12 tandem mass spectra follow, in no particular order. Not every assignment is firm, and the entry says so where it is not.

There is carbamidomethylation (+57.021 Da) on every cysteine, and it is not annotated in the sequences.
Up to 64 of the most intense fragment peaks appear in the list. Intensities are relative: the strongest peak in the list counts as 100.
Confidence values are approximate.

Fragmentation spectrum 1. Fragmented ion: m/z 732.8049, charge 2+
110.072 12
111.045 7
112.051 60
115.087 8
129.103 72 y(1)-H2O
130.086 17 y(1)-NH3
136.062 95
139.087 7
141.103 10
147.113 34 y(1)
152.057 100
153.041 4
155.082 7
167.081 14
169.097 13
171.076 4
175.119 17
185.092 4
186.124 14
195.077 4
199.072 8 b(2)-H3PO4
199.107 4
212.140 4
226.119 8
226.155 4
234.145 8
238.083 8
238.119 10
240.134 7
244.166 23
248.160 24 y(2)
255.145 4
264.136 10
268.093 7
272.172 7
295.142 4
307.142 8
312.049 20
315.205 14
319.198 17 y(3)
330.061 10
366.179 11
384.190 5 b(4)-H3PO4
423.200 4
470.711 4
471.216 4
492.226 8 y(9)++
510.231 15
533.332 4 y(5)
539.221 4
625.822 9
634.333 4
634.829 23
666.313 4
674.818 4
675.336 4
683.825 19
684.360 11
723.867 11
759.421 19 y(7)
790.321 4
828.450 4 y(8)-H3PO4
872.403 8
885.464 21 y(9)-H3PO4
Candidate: [Acetyl]-S[Phospho]SGKGS[Phospho]PETLATK (0.65) or [Acetyl]-SS[Phospho]GKGS[Phospho]PETLATK (0.35)
Protein: Uncharacterized protein (NCU07191, Q7RZ13)
Organism: Neurospora crassa

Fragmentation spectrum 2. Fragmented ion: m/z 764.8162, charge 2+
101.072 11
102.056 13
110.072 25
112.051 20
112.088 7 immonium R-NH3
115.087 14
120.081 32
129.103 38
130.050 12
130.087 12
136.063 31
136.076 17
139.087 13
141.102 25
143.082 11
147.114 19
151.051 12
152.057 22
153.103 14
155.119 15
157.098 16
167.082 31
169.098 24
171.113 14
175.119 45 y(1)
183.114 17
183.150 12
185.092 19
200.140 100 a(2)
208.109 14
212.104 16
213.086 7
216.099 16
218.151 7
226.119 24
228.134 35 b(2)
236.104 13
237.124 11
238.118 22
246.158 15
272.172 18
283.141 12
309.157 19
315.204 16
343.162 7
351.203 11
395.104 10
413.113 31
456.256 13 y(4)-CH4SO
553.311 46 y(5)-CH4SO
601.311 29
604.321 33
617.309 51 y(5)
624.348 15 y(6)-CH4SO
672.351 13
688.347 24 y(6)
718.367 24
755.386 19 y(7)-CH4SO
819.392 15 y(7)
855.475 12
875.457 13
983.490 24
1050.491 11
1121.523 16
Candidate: NISS[Phospho]PMMAPPM[Oxidation]TR (0.75) or NIS[Phospho]SPMMAPPM[Oxidation]TR (0.10)
Protein: Myosin class II heavy chain (NCU09104, Q7SFP6)
Organism: Neurospora crassa

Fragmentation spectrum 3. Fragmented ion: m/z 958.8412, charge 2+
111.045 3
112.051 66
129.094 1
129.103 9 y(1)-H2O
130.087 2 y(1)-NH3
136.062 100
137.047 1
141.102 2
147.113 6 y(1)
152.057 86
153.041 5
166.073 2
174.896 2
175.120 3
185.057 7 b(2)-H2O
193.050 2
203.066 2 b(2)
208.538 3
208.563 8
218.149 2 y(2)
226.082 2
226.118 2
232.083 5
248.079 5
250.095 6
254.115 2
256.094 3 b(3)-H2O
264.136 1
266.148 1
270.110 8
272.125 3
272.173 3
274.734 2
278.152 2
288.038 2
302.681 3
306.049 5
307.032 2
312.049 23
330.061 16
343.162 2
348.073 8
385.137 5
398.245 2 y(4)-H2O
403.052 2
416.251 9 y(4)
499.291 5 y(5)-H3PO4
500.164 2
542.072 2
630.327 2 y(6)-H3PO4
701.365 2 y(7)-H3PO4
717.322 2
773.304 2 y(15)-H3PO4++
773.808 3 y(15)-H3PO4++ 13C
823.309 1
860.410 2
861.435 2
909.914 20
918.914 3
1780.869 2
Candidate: DSAPGDDDDDDAMT[Phospho]PTAK (0.90)
Error: +0.6 ppm
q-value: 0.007
Protein: CAP-Gly domain-containing protein (NCU07400, Q7S1L4)
Organism: Neurospora crassa
Stretches of unproven order: D1-S2, A3-T14, P15-T16

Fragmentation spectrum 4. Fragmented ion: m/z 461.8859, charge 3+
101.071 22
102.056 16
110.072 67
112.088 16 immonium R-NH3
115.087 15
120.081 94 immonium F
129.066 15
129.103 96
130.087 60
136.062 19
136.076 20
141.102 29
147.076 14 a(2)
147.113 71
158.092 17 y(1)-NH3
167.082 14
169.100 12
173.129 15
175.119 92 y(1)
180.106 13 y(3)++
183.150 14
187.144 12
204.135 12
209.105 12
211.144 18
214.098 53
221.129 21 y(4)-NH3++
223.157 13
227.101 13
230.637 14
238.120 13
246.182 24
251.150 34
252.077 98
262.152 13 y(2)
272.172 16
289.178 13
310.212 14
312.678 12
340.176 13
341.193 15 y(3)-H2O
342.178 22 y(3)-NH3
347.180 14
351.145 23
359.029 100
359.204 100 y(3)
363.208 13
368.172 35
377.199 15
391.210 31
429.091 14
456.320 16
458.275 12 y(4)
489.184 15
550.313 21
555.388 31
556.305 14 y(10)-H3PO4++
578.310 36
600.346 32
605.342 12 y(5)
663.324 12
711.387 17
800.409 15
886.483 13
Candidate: SSSRPPS[Phospho]FVPSR (0.50) or SSS[Phospho]RPPSFVPSR (0.35) or S[Phospho]SSRPPSFVPSR (0.05)
Protein: Uncharacterized protein (NCU04268, Q1K7I0)
Organism: Neurospora crassa

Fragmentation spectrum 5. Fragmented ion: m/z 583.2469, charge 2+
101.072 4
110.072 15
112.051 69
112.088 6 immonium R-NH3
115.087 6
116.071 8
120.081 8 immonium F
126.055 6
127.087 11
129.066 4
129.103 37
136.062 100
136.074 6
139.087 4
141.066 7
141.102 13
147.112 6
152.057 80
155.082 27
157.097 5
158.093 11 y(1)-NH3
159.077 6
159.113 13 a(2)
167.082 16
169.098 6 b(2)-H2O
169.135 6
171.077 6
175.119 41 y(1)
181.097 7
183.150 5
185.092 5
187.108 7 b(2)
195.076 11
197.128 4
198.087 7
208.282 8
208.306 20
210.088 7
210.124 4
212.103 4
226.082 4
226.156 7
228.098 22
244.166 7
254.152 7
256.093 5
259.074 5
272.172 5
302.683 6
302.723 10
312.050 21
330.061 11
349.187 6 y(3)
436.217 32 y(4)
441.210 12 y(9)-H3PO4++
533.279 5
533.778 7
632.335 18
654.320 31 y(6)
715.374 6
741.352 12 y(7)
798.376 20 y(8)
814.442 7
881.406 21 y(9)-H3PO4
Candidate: VST[Phospho]GSAFSSSR (0.98)
Error: -1.7 ppm
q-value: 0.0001
Protein: Alanine--tRNA ligase (ALA1, Q7SHP9)
Organism: Neurospora crassa
Stretches of unproven order: V1-S2, A6-F7

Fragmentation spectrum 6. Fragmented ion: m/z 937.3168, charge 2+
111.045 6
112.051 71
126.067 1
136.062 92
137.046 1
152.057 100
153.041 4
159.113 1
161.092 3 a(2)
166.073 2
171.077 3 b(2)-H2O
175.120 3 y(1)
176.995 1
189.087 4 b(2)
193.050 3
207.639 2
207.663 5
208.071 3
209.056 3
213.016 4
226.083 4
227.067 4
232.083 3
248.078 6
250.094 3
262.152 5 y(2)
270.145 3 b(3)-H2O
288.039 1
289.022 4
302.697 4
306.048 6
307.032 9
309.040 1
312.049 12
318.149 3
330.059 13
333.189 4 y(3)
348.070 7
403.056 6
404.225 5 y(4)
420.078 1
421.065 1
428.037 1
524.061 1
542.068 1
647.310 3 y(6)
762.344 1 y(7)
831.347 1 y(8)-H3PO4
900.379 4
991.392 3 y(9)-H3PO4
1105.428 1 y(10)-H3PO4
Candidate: TSVDS[Phospho]TNCS[Phospho]DNEAASR (0.55) or TSVDST[Phospho]NCS[Phospho]DNEAASR (0.15) or TS[Phospho]VDSTNCS[Phospho]DNEAASR (0.10) or T[Phospho]SVDSTNCS[Phospho]DNEAASR (0.05)
Protein: Uncharacterized protein (NCU07238, Q7RWA8)
Organism: Neurospora crassa

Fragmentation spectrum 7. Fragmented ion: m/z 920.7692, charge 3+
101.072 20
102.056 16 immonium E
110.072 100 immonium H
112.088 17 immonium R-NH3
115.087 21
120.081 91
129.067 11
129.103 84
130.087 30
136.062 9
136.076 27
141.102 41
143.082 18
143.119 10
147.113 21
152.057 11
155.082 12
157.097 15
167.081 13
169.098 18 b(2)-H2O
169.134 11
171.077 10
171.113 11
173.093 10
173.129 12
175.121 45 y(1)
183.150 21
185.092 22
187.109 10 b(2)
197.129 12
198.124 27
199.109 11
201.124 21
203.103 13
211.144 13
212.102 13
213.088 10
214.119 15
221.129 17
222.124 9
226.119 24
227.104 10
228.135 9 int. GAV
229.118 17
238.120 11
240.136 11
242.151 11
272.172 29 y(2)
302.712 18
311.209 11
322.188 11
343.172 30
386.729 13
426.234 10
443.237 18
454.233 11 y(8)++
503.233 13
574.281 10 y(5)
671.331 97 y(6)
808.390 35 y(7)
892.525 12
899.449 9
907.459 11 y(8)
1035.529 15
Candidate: VSS[Phospho]KIDVSDKTEELNGAVHPGMNPR (0.30) or VSSKIDVS[Phospho]DKTEELNGAVHPGMNPR (0.30) or VSSKIDVSDKT[Phospho]EELNGAVHPGMNPR (0.15) or VS[Phospho]SKIDVSDKTEELNGAVHPGMNPR (0.15)
Protein: BTB domain-containing protein (NCU08847, V5INL1)
Organism: Neurospora crassa

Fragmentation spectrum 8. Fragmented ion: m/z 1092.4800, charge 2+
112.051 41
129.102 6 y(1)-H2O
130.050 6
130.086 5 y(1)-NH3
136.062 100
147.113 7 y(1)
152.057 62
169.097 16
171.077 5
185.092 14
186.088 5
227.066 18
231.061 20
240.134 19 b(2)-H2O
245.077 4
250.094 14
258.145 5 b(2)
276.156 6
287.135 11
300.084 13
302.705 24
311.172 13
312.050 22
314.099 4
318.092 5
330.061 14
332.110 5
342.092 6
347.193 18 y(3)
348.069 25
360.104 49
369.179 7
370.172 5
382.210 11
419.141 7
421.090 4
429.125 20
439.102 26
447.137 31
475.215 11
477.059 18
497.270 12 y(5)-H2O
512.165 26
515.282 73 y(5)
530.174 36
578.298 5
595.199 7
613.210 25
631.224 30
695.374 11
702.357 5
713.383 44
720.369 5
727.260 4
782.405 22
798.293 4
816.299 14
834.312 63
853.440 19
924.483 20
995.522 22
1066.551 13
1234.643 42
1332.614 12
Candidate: KEGEEEVKAEETET[Phospho]PAEAK (0.50) or KEGEEEVKAEET[Phospho]ETPAEAK (0.10)

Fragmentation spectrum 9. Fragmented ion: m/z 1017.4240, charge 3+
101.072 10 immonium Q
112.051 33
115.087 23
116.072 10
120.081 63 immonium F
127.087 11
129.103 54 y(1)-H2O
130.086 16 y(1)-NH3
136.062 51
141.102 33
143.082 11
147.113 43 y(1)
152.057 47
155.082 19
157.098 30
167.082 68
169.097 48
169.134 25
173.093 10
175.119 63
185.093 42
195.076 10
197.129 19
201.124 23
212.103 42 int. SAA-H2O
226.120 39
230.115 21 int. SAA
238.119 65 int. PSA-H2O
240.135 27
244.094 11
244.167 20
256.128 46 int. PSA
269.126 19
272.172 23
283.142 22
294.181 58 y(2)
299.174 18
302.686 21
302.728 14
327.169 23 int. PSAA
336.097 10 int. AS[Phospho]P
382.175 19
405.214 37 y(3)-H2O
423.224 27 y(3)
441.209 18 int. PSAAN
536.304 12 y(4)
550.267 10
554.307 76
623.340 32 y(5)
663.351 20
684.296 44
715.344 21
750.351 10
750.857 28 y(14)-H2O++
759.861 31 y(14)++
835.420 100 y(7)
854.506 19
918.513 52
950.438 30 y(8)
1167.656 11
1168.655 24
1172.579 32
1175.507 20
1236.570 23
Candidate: EDSATTS[Phospho]PGSAS[Phospho]PALPSAANQDPDSIEFK (0.15) or EDS[Phospho]ATTSPGSAS[Phospho]PALPSAANQDPDSIEFK (0.10) or EDSAT[Phospho]TSPGSAS[Phospho]PALPSAANQDPDSIEFK (0.05) or EDSATTS[Phospho]PGSASPALPS[Phospho]AANQDPDSIEFK (0.05)

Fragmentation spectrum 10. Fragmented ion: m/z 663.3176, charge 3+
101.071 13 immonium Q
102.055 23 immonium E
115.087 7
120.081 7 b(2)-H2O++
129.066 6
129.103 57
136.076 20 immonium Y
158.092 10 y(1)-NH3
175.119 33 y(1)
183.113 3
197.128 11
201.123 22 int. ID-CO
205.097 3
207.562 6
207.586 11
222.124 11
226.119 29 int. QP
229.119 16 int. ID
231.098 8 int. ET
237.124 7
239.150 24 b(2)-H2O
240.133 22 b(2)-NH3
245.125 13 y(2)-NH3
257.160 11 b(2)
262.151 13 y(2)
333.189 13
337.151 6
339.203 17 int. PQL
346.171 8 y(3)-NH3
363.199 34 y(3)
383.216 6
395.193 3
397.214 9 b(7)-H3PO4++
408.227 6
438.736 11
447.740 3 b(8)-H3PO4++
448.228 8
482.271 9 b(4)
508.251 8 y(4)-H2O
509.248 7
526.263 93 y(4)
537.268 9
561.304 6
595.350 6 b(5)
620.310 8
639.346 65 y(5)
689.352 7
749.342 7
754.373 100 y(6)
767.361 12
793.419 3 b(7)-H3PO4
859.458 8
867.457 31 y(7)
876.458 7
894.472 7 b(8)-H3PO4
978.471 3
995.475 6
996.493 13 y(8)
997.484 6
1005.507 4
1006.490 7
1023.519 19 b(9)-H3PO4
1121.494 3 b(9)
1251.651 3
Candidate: KQPQLS[Phospho]ETEIDIYTSR (0.98)
Error: +0.5 ppm
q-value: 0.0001
Protein: DUF8035 domain-containing protein (NCU00627, Q7SI25)
Organism: Neurospora crassa
Stretches of unproven order: K1-Q2, P3-Q4, S6-T8

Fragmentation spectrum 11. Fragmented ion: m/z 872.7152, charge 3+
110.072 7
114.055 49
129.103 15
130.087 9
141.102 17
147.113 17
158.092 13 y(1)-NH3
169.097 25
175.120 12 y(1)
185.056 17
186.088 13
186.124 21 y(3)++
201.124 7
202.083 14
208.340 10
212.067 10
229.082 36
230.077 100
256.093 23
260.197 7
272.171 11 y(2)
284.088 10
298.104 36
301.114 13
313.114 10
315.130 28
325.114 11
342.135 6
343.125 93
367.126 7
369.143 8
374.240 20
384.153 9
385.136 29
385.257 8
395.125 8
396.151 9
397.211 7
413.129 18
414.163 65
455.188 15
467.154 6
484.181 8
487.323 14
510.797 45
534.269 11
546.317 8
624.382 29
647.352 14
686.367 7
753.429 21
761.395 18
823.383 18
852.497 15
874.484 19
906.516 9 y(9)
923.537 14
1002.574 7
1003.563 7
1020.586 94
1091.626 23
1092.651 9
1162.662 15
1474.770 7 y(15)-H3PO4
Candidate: TS[Phospho]AATM[Oxidation]SSNPGTPPFS[Phospho]PGLNPGVPR (0.10) or T[Phospho]SAATM[Oxidation]SSNPGTPPFS[Phospho]PGLNPGVPR (0.05) or DAGGS[Phospho]RTPAWNDGSRTVNPYDGSR (0.05) or T[Phospho]SAATM[Oxidation]SSNPGT[Phospho]PPFSPGLNPGVPR (0.05)

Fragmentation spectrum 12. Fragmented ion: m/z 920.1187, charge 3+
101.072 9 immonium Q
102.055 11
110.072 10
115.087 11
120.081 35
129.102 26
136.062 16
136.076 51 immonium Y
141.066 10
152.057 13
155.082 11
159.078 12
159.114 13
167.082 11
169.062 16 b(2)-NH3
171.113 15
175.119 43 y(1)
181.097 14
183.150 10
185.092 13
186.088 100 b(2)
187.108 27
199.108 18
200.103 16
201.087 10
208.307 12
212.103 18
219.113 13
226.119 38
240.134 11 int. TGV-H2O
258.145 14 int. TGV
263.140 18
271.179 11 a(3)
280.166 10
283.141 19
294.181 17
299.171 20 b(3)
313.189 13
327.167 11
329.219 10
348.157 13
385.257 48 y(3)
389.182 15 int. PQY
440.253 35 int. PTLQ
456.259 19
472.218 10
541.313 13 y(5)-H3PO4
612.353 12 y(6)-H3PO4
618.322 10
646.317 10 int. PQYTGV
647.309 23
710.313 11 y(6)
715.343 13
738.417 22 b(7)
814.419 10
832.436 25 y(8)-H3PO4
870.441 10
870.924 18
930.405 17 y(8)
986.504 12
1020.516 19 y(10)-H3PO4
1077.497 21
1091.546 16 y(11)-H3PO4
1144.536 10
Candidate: ANIPTLQPQYTGVSVASTGYASS[Phospho]PIR (0.75) or ANIPTLQPQYTGVSVASTGYAS[Phospho]SPIR (0.15)
Protein: Inositol polyphosphate phosphatase (NCU03792, Q1K7H6)
Organism: Neurospora crassa

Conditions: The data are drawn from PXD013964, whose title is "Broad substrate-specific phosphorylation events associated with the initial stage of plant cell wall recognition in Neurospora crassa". The sample under study is from Neurospora crassa. The study asks how Neurospora crassa changes protein phosphorylation in the first minutes after sensing plant cell wall-related sugars. Sucrose-grown wild-type mycelium was starved briefly, then shifted for 2 min to D-galacturonic acid plus L-rhamnose, D-glucose, D-xylose, cellobiose or glucomannodextrins, or kept for 1 h without carbon, with 4 biological replicates. Global proteome and IMAC-enriched phosphoproteome were measured label-free. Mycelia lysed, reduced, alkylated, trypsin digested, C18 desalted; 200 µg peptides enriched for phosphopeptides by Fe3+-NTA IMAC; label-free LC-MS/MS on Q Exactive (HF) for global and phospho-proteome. The sample was digested using trypsin.